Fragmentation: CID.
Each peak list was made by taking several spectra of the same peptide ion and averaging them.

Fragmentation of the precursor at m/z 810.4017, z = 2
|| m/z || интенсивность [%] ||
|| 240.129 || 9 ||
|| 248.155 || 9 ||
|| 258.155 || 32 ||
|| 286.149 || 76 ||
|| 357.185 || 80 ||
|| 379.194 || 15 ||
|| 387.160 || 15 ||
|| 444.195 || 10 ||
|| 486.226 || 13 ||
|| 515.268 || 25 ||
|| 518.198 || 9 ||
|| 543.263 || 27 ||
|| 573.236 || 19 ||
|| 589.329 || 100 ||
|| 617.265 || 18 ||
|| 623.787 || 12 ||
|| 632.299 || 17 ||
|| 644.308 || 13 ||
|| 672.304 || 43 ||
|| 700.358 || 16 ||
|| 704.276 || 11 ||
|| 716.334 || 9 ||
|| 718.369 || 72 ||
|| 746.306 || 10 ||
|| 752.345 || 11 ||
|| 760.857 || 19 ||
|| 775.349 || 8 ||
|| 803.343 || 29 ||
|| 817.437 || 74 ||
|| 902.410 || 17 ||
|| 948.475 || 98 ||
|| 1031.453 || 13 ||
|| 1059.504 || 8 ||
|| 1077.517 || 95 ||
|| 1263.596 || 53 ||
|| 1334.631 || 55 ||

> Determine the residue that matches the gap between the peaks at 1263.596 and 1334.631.
The interval measures 71.035 and matches alanine (A), residue mass 71.037.

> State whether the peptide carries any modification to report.
No modification to report.

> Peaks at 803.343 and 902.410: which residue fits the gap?
That is a gap of 99.067, so it matches valine (V) (residue mass 99.068).

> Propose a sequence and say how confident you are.
VWAWEMVEPLMTK
Match confidence: near certain, 99%
Competing matches: none found

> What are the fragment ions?
y2	248.16
y3	379.19
y5	589.33
y6	718.37
y7	817.44
y8	948.48
y9	1077.52
y10	1263.60
y10++	632.30
y11	1334.63
y12++	760.86
b2	286.15
b3	357.19
b4	543.26
b5	672.30
b6	803.34
b7	902.41
b8	1031.45
y6-H2O	700.36
y9-H2O	1059.50
y10-NH3++	623.79
y12-NH3++	752.35
a2	258.16
a4	515.27
a5	644.31
a6	775.35
AWE internal	387.16
WAW internal	444.20
AWEM internal	518.20
WAWE internal	573.24

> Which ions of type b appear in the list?
b2, b3, b4, b5, b6, b7 and b8.

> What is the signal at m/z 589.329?
The signal at m/z 589.329 is annotated y5: the last 5 residues (PLMTK), charge 1+.

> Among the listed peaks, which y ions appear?
y2, y3, y5, y6, y7, y8, y9, y10, y11 and y12.